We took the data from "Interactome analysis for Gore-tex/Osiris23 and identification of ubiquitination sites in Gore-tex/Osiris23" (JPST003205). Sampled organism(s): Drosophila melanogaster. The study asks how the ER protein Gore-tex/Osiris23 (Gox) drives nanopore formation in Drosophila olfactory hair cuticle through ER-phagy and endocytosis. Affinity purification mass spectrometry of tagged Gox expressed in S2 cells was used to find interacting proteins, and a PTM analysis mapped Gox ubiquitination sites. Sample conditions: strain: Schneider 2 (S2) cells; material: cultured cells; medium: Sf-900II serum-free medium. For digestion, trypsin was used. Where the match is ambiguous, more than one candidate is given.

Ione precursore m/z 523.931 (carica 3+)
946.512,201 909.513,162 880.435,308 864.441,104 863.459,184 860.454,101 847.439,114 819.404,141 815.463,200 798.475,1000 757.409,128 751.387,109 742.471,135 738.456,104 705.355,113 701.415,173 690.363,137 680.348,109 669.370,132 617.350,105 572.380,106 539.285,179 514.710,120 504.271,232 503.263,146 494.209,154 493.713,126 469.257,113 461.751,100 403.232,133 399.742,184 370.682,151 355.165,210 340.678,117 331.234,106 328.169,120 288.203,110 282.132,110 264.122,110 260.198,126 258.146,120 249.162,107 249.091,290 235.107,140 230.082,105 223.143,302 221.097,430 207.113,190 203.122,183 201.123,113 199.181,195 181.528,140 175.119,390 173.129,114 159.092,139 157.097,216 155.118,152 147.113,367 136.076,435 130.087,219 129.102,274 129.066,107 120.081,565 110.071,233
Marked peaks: 175.12: y1, 403.23: y3, 690.36: y5, 819.40: y6, 680.35: b6, 340.68: b6(2+), 751.39: b7, 880.44: b8, 110.07: imm H, 159.09: imm W
Assignment: RHELSGAEWTEVR (0.99)
Monoisotopic mass: 1568.7696 Da
Backbone bonds with an ion: 5 of 12
Observed mass: 1568.771 Da